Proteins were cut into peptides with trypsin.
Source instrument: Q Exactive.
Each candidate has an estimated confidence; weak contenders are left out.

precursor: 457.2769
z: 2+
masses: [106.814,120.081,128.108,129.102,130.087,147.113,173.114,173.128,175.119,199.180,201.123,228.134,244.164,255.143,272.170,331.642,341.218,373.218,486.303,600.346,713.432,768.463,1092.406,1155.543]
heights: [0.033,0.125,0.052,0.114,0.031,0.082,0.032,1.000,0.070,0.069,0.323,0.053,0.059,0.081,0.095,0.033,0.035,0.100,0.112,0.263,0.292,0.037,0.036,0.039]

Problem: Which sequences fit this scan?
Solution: SILNLTPR
Confidence: 99%

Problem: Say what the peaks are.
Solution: 175.119 [y(1)+] | 272.170 [y(2)+] | 373.218 [y(3)+] | 486.303 [y(4)+] | 600.346 [y(5)+] | 713.432 [y(6)+] | 201.123 [b(2)+] | 255.143 [y(2)-NH3+] | 173.128 [a(2)+] | 228.134 [int LN] | 341.218 [int ILN]

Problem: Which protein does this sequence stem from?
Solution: Large ribosomal subunit protein uL22 (rplV, P42060), residues 34 to 41.

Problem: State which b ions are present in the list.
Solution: b2.

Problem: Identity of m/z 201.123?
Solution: m/z: 201.123 | Ion: b(2)+ | Description: the first 2 residues (SI), charge 1+

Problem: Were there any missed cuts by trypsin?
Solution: Count: 0.